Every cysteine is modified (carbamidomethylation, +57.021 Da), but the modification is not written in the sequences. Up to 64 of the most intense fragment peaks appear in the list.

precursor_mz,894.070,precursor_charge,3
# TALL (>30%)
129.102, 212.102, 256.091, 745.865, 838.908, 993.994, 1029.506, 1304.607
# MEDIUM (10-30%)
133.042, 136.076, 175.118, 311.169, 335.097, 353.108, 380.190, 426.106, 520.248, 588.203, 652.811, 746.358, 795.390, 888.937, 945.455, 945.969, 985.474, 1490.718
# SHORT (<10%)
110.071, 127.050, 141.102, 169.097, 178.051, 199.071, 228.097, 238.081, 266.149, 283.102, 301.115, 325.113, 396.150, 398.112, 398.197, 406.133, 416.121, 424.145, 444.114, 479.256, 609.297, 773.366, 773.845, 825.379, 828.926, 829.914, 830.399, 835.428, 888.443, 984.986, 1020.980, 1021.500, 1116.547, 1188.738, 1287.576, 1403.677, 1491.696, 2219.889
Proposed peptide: [Acetyl]-M[Oxidation]SGECAPNVSVSVSTSHTTISGGGSRG - fairly confident, 90%
Modified residues: acetylation on the N-terminus and oxidation on M1
Monoisotopic mass: 2679.1865 Da
Explained intensity: 53%
Bond coverage: 11 of 26
Protein: Keratin, type II cytoskeletal 1 (KRT1, P04264)
Protein positions: 493-519
Protein's organism: Homo sapiens
Measured neutral mass: 2679.188 Da
Residues whose order the peaks leave open: M1-A6, H17-G27
Peaks accounted for:
m/z 1029.506: y11
m/z 1116.547: y12
m/z 609.297: y13²⁺
m/z 1304.607: y14
m/z 652.811: y14²⁺
m/z 1403.677: y15
m/z 1490.718: y16
m/z 745.865: y16²⁺
m/z 795.390: y17²⁺
m/z 838.908: y18²⁺
m/z 888.443: y19²⁺
m/z 945.455: y20²⁺
m/z 993.994: y21²⁺
m/z 1287.576: y14-NH3
m/z 829.914: y18-H2O²⁺
m/z 830.399: y18-NH3²⁺
m/z 984.986: y21-H2O²⁺
m/z 985.474: y21-NH3²⁺
m/z 141.102: int AP-CO
m/z 169.097: int AP
m/z 212.102: int PN
m/z 311.169: int PNV
m/z 110.071: immonium H
m/z 133.042: immonium C(cam)

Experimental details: Biological source: Homo sapiens. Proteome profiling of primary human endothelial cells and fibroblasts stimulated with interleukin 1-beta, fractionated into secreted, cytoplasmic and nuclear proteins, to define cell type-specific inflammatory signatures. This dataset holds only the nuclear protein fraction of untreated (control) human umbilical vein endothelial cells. The spectra were recorded with HCD fragmentation.